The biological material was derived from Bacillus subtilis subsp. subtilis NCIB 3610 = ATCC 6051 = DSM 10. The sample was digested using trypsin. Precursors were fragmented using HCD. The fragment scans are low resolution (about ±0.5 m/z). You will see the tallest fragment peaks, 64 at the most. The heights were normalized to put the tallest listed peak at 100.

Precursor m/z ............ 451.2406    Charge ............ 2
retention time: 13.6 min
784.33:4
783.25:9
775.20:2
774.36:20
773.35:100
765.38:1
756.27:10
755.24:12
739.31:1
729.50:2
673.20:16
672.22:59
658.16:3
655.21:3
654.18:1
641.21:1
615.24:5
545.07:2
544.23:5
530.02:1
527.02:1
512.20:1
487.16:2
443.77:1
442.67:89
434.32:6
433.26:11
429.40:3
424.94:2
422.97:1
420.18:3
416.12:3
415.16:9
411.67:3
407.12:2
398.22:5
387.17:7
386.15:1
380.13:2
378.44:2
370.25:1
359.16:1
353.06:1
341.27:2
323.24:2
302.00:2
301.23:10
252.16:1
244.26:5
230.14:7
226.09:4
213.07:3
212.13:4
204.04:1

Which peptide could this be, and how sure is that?
KTGAENGPK, 99%

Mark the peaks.
212.13 b2-H2O | 226.09 y2-H2O | 230.14 b2 | 301.23 y3 | 341.27 b4-NH3 | 387.17 y8++ | 398.22 y4-NH3 | 415.16 y4 | 416.12 y4 13C | 442.67 prec-H2O++ | 544.23 y5 | 545.07 y5 13C | 615.24 y6 | 655.21 y7-NH3 | 658.16 b7 | 672.22 y7 | 673.20 y7 13C | 755.24 b8 | 773.35 y8 | 774.36 y8 13C

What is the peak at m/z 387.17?
m/z 387.17 is assigned as y8++, that is, the last 8 residues (TGAENGPK), charge 2+.

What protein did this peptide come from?
Putative aminopeptidase YsdC (ysdC, P94521), residues 54 to 62.